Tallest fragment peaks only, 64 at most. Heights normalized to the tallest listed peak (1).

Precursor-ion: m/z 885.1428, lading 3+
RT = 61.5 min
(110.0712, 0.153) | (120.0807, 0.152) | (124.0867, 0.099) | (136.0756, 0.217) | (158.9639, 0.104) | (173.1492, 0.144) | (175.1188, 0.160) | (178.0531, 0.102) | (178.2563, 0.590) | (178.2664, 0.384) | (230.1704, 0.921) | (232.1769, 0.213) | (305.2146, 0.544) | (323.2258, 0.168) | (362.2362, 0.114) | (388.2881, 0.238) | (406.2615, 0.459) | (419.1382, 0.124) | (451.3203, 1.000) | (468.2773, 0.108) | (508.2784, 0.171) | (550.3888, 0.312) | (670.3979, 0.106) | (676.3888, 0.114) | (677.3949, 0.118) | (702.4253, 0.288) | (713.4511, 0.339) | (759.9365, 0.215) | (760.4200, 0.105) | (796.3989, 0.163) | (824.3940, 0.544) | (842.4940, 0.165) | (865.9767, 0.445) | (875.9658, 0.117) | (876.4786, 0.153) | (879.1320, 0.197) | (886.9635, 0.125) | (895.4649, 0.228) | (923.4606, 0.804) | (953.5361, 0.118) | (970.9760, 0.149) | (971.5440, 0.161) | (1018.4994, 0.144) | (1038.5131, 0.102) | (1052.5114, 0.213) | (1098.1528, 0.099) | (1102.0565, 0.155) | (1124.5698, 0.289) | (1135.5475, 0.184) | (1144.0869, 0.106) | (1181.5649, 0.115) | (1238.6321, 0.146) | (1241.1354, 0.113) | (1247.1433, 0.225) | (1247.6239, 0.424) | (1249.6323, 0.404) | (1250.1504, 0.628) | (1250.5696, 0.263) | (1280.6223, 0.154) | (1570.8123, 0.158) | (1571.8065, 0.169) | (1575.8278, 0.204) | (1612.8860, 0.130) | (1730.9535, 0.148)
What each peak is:
- 120.0807: Imm-F
- 136.0756: Imm-Y
- 305.2146: tag ion
- 406.2615: b1
- 419.1382: int. E[Dehydrated]C[Carbamidomethyl]F
- 451.3203: y1
- 550.3888: y2
- 702.4253: y6^2
- 713.4511: y3
- 759.9365: y7^2
- 760.4200: int. PDDK[TMTpro]
- 796.3989: a4
- 824.3940: b4
- 842.4940: y4
- 865.9767: y9^2
- 879.1320: precursor-18^3
- 895.4649: a5
- 923.4606: b5
- 953.5361: y5-18
- 970.9760: b11^2
- 971.5440: y5
- 1018.4994: int. PDDK[TMTpro]EE
- 1052.5114: b12^2
- 1102.0565: b13^2
- 1124.5698: y13^2
- 1135.5475: b7
- 1250.5696: b8
- 1730.9535: y9
Ranked matches:
1) [TMTpro]-TE[Dehydrated]C[Carbamidomethyl]FVPDDK[TMTpro]EEYVK[TMTpro], 85%
Modified residues: a TMTpro tag on the N-terminus, dehydration on E2, carbamidomethylation on C3, a TMTpro tag on K9 and a TMTpro tag on K14
Theoretical neutral mass: 2652.3927 Da
Explained intensity: 52%
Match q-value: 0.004
Protein: Myosin-6 (Myh6, Q02566)
Neutral mass: 2652.407 Da
Order not fixed by the main ion series: E2-F4, P6-D7

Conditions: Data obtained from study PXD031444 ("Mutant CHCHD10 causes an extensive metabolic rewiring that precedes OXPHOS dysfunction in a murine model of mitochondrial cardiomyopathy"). The specimen is from Mus musculus. Recorded for this sample: material: heart. The sample was digested using trypsin. Spectra were recorded on Orbitrap Fusion Lumos using HCD fragmentation.